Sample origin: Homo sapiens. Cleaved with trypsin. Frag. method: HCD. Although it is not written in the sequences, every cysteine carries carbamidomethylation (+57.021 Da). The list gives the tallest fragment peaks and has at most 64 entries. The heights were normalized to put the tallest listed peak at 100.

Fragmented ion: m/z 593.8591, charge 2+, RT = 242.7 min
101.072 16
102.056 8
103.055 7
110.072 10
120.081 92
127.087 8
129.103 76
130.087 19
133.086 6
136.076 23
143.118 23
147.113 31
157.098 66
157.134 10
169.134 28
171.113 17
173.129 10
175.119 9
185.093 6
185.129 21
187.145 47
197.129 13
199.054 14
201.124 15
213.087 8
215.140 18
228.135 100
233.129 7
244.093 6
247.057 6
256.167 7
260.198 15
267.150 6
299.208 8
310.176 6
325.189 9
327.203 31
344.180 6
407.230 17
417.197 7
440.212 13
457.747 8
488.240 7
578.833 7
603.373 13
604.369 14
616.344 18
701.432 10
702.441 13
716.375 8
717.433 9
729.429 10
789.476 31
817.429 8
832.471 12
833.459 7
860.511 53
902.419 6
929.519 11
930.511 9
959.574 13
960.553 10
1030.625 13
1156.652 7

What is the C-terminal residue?
That is lysine (K).

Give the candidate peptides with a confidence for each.
[Carbamyl]-LAVASVTEILK
Match confidence: 99%

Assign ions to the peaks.
102.056 Imm-E; 129.103 a1; 130.087 y1-17; 143.118 internal AV-28; 147.113 y1; 157.098 b1; 171.113 internal AV; 173.129 internal VT-28; 201.124 internal VT; 228.135 b2; 260.198 y2; 299.208 a3; 327.203 b3; 344.180 internal TEI; 417.197 internal SVTE; 603.373 y5; 702.441 y6; 789.476 y7; 860.511 y8; 959.574 y9; 1030.625 y10

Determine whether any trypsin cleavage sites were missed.
None present.

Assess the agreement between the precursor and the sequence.
The m/z should be 593.8557 in theory, so the error is +5.7 ppm.

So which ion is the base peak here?
The peak at m/z 228.135 comes from b2, that is, the first 2 residues (LA), charge 1+.